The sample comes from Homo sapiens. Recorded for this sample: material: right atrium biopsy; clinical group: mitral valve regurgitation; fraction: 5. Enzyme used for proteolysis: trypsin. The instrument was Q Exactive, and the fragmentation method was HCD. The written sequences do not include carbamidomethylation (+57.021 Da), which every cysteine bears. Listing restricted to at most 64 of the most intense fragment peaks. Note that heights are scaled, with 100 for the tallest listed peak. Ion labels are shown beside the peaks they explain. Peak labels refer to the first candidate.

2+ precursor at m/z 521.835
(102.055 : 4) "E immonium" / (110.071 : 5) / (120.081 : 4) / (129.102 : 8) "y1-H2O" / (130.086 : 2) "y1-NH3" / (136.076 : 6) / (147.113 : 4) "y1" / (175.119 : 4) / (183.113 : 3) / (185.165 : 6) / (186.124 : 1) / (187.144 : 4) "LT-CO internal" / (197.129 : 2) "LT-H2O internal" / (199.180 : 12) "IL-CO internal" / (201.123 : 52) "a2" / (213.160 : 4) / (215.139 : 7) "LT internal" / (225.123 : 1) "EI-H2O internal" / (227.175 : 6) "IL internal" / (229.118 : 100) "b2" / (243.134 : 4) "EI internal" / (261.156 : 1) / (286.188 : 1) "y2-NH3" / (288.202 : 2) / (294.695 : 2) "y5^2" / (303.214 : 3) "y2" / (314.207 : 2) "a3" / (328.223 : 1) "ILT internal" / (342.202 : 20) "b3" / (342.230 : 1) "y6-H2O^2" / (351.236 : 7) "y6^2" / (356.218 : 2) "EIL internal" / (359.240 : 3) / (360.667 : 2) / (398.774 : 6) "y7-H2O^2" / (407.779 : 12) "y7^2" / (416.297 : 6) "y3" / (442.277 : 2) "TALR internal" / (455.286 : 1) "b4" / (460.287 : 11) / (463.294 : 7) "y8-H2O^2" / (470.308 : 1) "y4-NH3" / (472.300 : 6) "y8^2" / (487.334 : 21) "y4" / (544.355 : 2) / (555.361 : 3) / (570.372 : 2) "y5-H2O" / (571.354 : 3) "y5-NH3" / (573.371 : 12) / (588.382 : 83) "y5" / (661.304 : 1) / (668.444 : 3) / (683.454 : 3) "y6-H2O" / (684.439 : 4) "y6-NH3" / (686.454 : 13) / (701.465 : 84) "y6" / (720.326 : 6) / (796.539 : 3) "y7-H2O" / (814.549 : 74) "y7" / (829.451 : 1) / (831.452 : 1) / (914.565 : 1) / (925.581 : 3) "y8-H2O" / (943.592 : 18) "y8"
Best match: VEILTALRK
Chance of being right: 99%
Other contenders: none found
Mods: none
Molecular formula: C47H87N13O13
Explained intensity: 86%
Order not shown by the fragments: none